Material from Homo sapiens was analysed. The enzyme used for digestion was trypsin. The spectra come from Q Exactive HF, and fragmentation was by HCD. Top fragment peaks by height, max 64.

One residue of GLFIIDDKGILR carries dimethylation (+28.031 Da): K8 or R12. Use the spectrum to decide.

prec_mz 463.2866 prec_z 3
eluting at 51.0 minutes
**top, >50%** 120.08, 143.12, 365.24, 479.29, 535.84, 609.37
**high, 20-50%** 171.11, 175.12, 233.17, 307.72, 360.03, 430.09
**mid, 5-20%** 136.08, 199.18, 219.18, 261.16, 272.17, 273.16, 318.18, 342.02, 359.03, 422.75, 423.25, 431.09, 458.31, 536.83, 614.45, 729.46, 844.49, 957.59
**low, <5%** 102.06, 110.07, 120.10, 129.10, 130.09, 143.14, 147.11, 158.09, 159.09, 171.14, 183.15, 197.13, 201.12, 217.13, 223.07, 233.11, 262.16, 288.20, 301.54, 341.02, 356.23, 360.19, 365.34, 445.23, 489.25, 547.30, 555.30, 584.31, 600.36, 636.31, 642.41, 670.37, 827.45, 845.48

The ions y1 at 175.12, y2 at 288.20 and y4 at 458.31 fit K8 and not R12. The modified residue is K8: GLFIIDDK[Dimethyl]GILR.

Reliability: 0.90
Assignments: {"y1": 175.12, "y2": 288.20, "y4": 458.31, "y5^2": 307.72, "y6^2": 365.24, "y7": 844.49, "y7^2": 422.75, "y8": 957.59, "y8^2": 479.29, "y9^2": 535.84, "y10^2": 609.37, "b2": 171.11, "b3": 318.18, "y1-NH3": 158.09, "y6-H2O^2": 356.23, "y10-H2O^2": 600.36, "a2": 143.12, "LF-CO internal": 233.17, "LF internal": 261.16, "immonium F": 120.08}